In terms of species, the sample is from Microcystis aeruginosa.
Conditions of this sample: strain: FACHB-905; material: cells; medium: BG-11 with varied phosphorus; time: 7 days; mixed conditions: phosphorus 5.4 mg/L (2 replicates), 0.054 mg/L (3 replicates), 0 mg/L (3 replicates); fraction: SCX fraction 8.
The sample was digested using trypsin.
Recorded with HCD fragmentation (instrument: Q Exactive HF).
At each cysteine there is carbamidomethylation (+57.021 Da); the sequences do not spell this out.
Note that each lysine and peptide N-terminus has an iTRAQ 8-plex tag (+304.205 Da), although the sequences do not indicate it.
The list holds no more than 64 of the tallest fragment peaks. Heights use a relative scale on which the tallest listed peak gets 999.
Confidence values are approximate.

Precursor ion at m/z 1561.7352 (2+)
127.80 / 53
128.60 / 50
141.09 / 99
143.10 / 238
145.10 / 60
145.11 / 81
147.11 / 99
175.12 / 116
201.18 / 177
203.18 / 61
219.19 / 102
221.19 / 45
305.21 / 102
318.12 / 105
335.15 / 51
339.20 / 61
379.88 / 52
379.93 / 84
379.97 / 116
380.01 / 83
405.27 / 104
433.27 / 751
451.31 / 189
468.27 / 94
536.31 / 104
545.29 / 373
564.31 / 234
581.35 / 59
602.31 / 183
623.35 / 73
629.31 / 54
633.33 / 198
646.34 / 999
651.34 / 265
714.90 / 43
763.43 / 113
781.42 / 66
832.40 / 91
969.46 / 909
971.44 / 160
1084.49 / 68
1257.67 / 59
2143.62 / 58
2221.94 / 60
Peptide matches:
* QMSPLQQSQVM(ox)CDLAN(deam)HADTPICR via the M+1 peak: 0.75
* QMSPLQQSQVM(ox)CDLANHADTPICR via the M+2 peak: 0.15
The 1 Da shift has two readings: isotope or deamidation.
Protein: Water-soluble carotenoid protein (MAE_18910, B0JWN3)
Location: 73-96
Species: Microcystis aeruginosa
Fragment matches (best match):
m/z 175.12: y1
m/z 318.12: y2-NH3
m/z 335.15: y2
m/z 339.20: internal-PLQ
m/z 405.27: a1
m/z 433.27: b1
m/z 536.31: a2
m/z 545.29: y4
m/z 564.31: b2
m/z 623.35: a3
m/z 629.31: y5-NH3
m/z 633.33: b3-H2O
m/z 646.34: y5
m/z 651.34: b3
m/z 832.40: y7
m/z 969.46: y8
m/z 1084.49: y9